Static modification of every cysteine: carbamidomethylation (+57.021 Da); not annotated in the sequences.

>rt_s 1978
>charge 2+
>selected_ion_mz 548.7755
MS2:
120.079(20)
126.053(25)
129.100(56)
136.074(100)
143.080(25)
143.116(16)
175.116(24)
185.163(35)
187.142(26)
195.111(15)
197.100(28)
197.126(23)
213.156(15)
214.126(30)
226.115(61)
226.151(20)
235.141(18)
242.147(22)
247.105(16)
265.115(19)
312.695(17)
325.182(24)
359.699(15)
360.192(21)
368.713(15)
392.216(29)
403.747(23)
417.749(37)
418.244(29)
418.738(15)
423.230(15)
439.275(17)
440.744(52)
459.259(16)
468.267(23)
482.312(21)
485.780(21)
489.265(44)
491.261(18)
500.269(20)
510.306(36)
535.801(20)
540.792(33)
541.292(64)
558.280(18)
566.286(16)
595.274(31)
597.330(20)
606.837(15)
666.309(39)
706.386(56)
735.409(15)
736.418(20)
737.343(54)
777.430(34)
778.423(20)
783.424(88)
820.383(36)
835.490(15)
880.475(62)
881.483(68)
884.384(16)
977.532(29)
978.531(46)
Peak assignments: 737.343 [y7], 666.309 [y6], 820.383 [y8-CH4SO], 185.163 [a2], 595.274 [y5], 175.116 [y1], 360.192 [b3], 120.079 [imm. F], 884.384 [y8], 213.156 [b2], 423.230 [y3]
Suggested sequence: VLM(ox)AAGDTFR - fairly confident, 90%
Modified residues: oxidation on M3
Precursor error: -1.7 ppm
Explained intensity: 16%
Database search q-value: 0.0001
Precursor neutral mass: 1095.536 Da
Order not fixed by the main ion series: V1-L2, G6-D7, T8-F9

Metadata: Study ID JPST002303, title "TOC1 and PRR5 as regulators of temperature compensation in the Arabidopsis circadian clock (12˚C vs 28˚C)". Derived from Arabidopsis thaliana. Protein cleavage by trypsin. For these measurements the instrument was Orbitrap Exploris 480 and fragmentation was done by HCD.